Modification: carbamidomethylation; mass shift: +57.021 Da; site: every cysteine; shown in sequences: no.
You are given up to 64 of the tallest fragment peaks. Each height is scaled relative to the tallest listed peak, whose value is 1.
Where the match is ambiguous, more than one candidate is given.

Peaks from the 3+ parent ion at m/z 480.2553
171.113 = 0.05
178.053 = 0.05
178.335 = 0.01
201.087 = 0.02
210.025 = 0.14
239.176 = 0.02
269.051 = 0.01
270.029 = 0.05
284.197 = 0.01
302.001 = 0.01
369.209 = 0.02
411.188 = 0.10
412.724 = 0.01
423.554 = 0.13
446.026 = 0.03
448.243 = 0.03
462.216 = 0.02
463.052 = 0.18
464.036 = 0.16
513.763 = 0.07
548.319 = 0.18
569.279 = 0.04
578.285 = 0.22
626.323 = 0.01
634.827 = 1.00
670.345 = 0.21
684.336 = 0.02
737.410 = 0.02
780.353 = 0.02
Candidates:
1. VAIEMASPLGWHK (confidence 0.99)
Chemical formula: C66H103N17O17S; Precursor mass error: +0.1 ppm; Explained intensity: 65%; Protein match: Transketolase (tkt, P66962); Position in protein: 609-621; Measured neutral mass: 1437.744 Da; Residues the ladder does not order: P8-K13
Labelled peaks: b2 171.113; b3 284.197; y6^2 369.209; y7^2 412.724; y11^3 423.554; y8^2 448.243; y9^2 513.763; y10-H2O^2 569.279; y10^2 578.285; y11^2 634.827; y12^2 670.345; b7-H2O 684.336; y6 737.410

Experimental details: Taxon: Staphylococcus aureus. Experimental condition: strain: USA300 JE2; material: cells; medium: tryptic soy agar with 100 mM MgCl2; time: 24 h growth; extract: streptavidin enrichment of probe-labelled proteins. The protease used was trypsin. Fragmentation: CID; instrument: LTQ Orbitrap.